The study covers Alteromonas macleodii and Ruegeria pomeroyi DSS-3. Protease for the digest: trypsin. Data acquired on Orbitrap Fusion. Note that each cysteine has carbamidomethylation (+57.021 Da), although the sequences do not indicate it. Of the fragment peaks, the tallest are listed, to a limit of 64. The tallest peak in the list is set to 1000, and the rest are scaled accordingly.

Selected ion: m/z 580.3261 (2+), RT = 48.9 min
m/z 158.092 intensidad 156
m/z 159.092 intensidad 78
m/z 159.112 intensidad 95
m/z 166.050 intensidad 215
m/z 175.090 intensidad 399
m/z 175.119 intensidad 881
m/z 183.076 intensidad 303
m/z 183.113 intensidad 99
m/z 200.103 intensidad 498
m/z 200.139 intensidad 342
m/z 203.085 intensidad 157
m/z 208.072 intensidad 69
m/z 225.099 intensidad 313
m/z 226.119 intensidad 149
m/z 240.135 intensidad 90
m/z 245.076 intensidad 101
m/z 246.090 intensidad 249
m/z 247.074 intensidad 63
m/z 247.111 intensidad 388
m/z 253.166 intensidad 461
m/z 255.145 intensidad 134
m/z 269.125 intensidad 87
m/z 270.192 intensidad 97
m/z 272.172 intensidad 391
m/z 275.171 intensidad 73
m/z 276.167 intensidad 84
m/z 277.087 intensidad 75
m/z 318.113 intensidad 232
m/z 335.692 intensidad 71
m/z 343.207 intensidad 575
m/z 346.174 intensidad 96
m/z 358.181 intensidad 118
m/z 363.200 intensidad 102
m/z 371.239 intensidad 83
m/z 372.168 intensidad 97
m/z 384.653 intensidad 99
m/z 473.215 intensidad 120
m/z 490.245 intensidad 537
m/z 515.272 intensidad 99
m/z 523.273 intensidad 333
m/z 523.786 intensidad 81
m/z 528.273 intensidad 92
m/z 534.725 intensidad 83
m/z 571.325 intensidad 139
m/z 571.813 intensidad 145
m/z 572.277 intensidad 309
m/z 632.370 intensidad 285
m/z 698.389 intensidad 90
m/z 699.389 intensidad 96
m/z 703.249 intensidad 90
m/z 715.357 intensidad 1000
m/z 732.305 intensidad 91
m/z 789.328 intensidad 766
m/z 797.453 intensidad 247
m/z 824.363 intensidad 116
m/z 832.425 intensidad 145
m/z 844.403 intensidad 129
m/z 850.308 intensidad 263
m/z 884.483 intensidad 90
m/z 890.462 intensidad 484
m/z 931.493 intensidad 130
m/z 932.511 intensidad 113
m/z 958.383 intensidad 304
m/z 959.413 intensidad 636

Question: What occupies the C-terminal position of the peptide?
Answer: R (arginine).

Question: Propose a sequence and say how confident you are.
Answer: LREEGLVSTR (prob. 99%)

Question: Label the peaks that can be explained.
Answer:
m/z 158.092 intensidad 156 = y_1-17
m/z 159.092 intensidad 78 = ?
m/z 159.112 intensidad 95 = ?
m/z 166.050 intensidad 215 = ?
m/z 175.090 intensidad 399 = ?
m/z 175.119 intensidad 881 = y_1
m/z 183.076 intensidad 303 = ?
m/z 183.113 intensidad 99 = ?
m/z 200.103 intensidad 498 = ?
m/z 200.139 intensidad 342 = ?
m/z 203.085 intensidad 157 = ?
m/z 208.072 intensidad 69 = ?
m/z 225.099 intensidad 313 = ?
m/z 226.119 intensidad 149 = ?
m/z 240.135 intensidad 90 = ?
m/z 245.076 intensidad 101 = ?
m/z 246.090 intensidad 249 = ?
m/z 247.074 intensidad 63 = ?
m/z 247.111 intensidad 388 = ?
m/z 253.166 intensidad 461 = b_2-17
m/z 255.145 intensidad 134 = ?
m/z 269.125 intensidad 87 = ?
m/z 270.192 intensidad 97 = b_2
m/z 272.172 intensidad 391 = ?
m/z 275.171 intensidad 73 = ?
m/z 276.167 intensidad 84 = y_2
m/z 277.087 intensidad 75 = ?
m/z 318.113 intensidad 232 = ?
m/z 335.692 intensidad 71 = ?
m/z 343.207 intensidad 575 = ?
m/z 346.174 intensidad 96 = y_3-17
m/z 358.181 intensidad 118 = ?
m/z 363.200 intensidad 102 = y_3
m/z 371.239 intensidad 83 = a_3
m/z 372.168 intensidad 97 = ?
m/z 384.653 intensidad 99 = ?
m/z 473.215 intensidad 120 = ?
m/z 490.245 intensidad 537 = ?
m/z 515.272 intensidad 99 = y_9-17^2+
m/z 523.273 intensidad 333 = ?
m/z 523.786 intensidad 81 = y_9^2+
m/z 528.273 intensidad 92 = b_4
m/z 534.725 intensidad 83 = ?
m/z 571.325 intensidad 139 = prec-18^2+
m/z 571.813 intensidad 145 = prec-17^2+
m/z 572.277 intensidad 309 = ?
m/z 632.370 intensidad 285 = y_6
m/z 698.389 intensidad 90 = b_6
m/z 699.389 intensidad 96 = ?
m/z 703.249 intensidad 90 = ?
m/z 715.357 intensidad 1000 = ?
m/z 732.305 intensidad 91 = ?
m/z 789.328 intensidad 766 = ?
m/z 797.453 intensidad 247 = b_7
m/z 824.363 intensidad 116 = ?
m/z 832.425 intensidad 145 = ?
m/z 844.403 intensidad 129 = ?
m/z 850.308 intensidad 263 = ?
m/z 884.483 intensidad 90 = b_8
m/z 890.462 intensidad 484 = y_8
m/z 931.493 intensidad 130 = ?
m/z 932.511 intensidad 113 = ?
m/z 958.383 intensidad 304 = ?
m/z 959.413 intensidad 636 = ?
Further peaks fit a co-eluting peptide: AMDEPQPMSR [z=2] - 203.085 (b_2) | 318.113 (b_3) | 490.245 (y_4) | 715.357 (y_6) | 844.403 (y_7)